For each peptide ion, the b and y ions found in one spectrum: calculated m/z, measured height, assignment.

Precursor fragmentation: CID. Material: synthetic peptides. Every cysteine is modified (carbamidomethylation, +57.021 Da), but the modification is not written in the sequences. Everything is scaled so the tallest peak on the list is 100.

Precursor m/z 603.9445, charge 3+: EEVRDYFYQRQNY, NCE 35
    mz 182.081 intensity 6 y1
    mz 259.092 intensity 2 b2
    mz 296.124 intensity 8 y2
    mz 354.675 intensity 6 y5^2+
    mz 424.183 intensity 6 y3
    mz 436.206 intensity 33 y6^2+
    mz 470.214 intensity 10 b7^2+
    mz 509.741 intensity 22 y7^2+
    mz 514.262 intensity 4 b4
    mz 551.746 intensity 16 b8^2+
    mz 580.284 intensity 29 y4
    mz 591.272 intensity 4 y8^2+
    mz 615.775 intensity 6 b9^2+
    mz 648.786 intensity 4 y9^2+
    mz 693.826 intensity 12 b10^2+
    mz 708.342 intensity 51 y5
    mz 726.836 intensity 8 y10^2+
    mz 757.855 intensity 14 b11^2+
    mz 776.371 intensity 14 y11^2+
    mz 792.352 intensity 6 b6
    mz 814.876 intensity 100 b12^2+
    mz 840.892 intensity 4 y12^2+
    mz 871.406 intensity 31 y6
    mz 939.421 intensity 12 b7
    mz 1018.474 intensity 4 y7
    mz 1102.484 intensity 2 b8

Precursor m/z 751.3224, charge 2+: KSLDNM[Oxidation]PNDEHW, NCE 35
    mz 342.156 intensity 15 y2
    mz 444.245 intensity 31 b4
    mz 471.199 intensity 23 y3
    mz 472.682 intensity 5 y7^2+
    mz 558.288 intensity 3 b5
    mz 586.226 intensity 5 y4
    mz 649.278 intensity 100 b11^2+
    mz 687.275 intensity 13 y11^2+
    mz 705.324 intensity 18 b6
    mz 797.321 intensity 59 y6
    mz 916.419 intensity 5 b8
    mz 944.357 intensity 10 y7
    mz 1031.446 intensity 62 b9
    mz 1058.400 intensity 41 y8
    mz 1160.489 intensity 38 b10
    mz 1173.427 intensity 8 y9
    mz 1286.511 intensity 5 y10
    mz 1297.548 intensity 5 b11
    mz 1373.543 intensity 13 y11

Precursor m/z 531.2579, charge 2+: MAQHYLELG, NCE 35
    mz 189.123 intensity 7 y2
    mz 318.166 intensity 2 y3
    mz 430.219 intensity 2 y7^2+
    mz 437.200 intensity 14 b7^2+
    mz 468.202 intensity 1 b4
    mz 493.742 intensity 100 b8^2+
    mz 631.266 intensity 2 b5
    mz 744.350 intensity 12 b6
    mz 859.431 intensity 1 y7
    mz 873.392 intensity 47 b7

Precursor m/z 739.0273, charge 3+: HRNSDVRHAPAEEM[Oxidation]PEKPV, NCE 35
    mz 215.139 intensity 10 y2
    mz 343.234 intensity 2 y3
    mz 355.172 intensity 9 b6^2+
    mz 433.223 intensity 2 b7^2+
    mz 495.242 intensity 1 b4
    mz 523.247 intensity 1 y9^2+
    mz 537.271 intensity 7 b9^2+
    mz 569.329 intensity 3 y5
    mz 610.269 intensity 81 b5
    mz 621.316 intensity 3 b11^2+
    mz 685.837 intensity 15 b12^2+
    mz 709.338 intensity 3 b6
    mz 716.365 intensity 6 y6
    mz 750.359 intensity 10 b13^2+
    mz 803.406 intensity 100 y14^2+
    mz 823.876 intensity 42 b14^2+
    mz 865.439 intensity 2 b7
    mz 936.924 intensity 40 b16^2+
    mz 961.457 intensity 2 y17^2+
    mz 1000.971 intensity 73 b17^2+
    mz 1002.498 intensity 16 b8
    mz 1045.487 intensity 1 y9
    mz 1142.540 intensity 5 y10

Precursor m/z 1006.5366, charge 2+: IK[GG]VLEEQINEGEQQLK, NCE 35
    mz 356.229 intensity 8 b2
    mz 388.255 intensity 4 y3
    mz 455.298 intensity 27 b3
    mz 516.314 intensity 11 y4
    mz 568.382 intensity 17 b4
    mz 645.357 intensity 6 y5
    mz 684.362 intensity 2 b11^2+
    mz 697.424 intensity 24 b5
    mz 702.378 intensity 56 y6
    mz 812.912 intensity 10 b13^2+
    mz 826.467 intensity 26 b6
    mz 828.926 intensity 2 y14^2+
    mz 831.421 intensity 29 y7
    mz 876.942 intensity 7 b14^2+
    mz 933.484 intensity 12 b15^2+
    mz 945.464 intensity 100 y8
    mz 949.995 intensity 25 y15^2+
    mz 954.525 intensity 31 b7
    mz 1058.548 intensity 44 y9
    mz 1067.609 intensity 54 b8
    mz 1181.652 intensity 18 b9
    mz 1186.606 intensity 38 y10
    mz 1310.695 intensity 30 b10
    mz 1315.649 intensity 61 y11
    mz 1367.717 intensity 5 b11
    mz 1444.691 intensity 52 y12
    mz 1496.759 intensity 15 b12
    mz 1557.776 intensity 61 y13
    mz 1624.818 intensity 8 b13
    mz 1656.844 intensity 51 y14
    mz 1752.876 intensity 8 b14
    mz 1865.960 intensity 3 b15

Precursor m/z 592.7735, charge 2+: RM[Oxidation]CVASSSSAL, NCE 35
    mz 203.139 intensity 9 y2
    mz 290.171 intensity 7 y3
    mz 377.203 intensity 9 y4
    mz 404.676 intensity 2 b7^2+
    mz 448.192 intensity 7 b8^2+
    mz 464.235 intensity 20 y5
    mz 491.708 intensity 16 b9^2+
    mz 527.226 intensity 100 b10^2+
    mz 551.267 intensity 23 y6
    mz 563.243 intensity 16 b4
    mz 622.304 intensity 11 y7
    mz 634.280 intensity 30 b5
    mz 721.373 intensity 23 y8
    mz 808.344 intensity 16 b7
    mz 895.376 intensity 18 b8
    mz 982.408 intensity 27 b9
    mz 1053.445 intensity 7 b10

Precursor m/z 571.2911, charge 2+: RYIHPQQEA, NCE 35
    mz 285.661 intensity 4 b4^2+
    mz 320.172 intensity 10 b2
    mz 347.156 intensity 9 y3
    mz 355.167 intensity 4 y6^2+
    mz 398.217 intensity 14 b6^2+
    mz 433.256 intensity 26 b3
    mz 462.246 intensity 48 b7^2+
    mz 475.215 intensity 15 y4
    mz 493.241 intensity 28 y8^2+
    mz 526.767 intensity 100 b8^2+
    mz 709.326 intensity 12 y6
    mz 795.426 intensity 18 b6
    mz 822.410 intensity 3 y7
    mz 923.485 intensity 4 b7

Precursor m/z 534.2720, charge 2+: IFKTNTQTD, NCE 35
    mz 235.092 intensity 22 y2
    mz 245.655 intensity 2 b4^2+
    mz 261.160 intensity 27 b2
    mz 302.676 intensity 1 b5^2+
    mz 363.151 intensity 5 y3
    mz 389.255 intensity 8 b3
    mz 417.229 intensity 4 b7^2+
    mz 464.199 intensity 6 y4
    mz 467.753 intensity 28 b8^2+
    mz 477.730 intensity 7 y8^2+
    mz 490.302 intensity 9 b4
    mz 578.242 intensity 3 y5
    mz 604.345 intensity 10 b5
    mz 679.289 intensity 22 y6
    mz 705.393 intensity 11 b6
    mz 807.384 intensity 100 y7
    mz 833.452 intensity 43 b7
    mz 934.499 intensity 2 b8
    mz 954.453 intensity 16 y8

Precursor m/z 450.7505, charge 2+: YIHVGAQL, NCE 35
    mz 132.102 intensity 7 y1
    mz 257.145 intensity 2 b4^2+
    mz 260.160 intensity 8 y2
    mz 277.155 intensity 6 b2
    mz 321.174 intensity 2 b6^2+
    mz 385.203 intensity 100 b7^2+
    mz 388.219 intensity 3 y4
    mz 414.214 intensity 10 b3
    mz 487.287 intensity 7 y5
    mz 513.282 intensity 8 b4
    mz 570.303 intensity 3 b5
    mz 624.346 intensity 14 y6
    mz 641.341 intensity 21 b6
    mz 769.399 intensity 69 b7

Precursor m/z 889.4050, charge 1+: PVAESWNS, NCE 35
    mz 268.166 intensity 8 b3
    mz 397.208 intensity 56 b4
    mz 406.172 intensity 9 y3
    mz 484.240 intensity 54 b5
    mz 493.204 intensity 10 y4
    mz 622.247 intensity 19 y5
    mz 670.320 intensity 85 b6
    mz 693.284 intensity 35 y6
    mz 784.362 intensity 100 b7
    mz 792.352 intensity 5 y7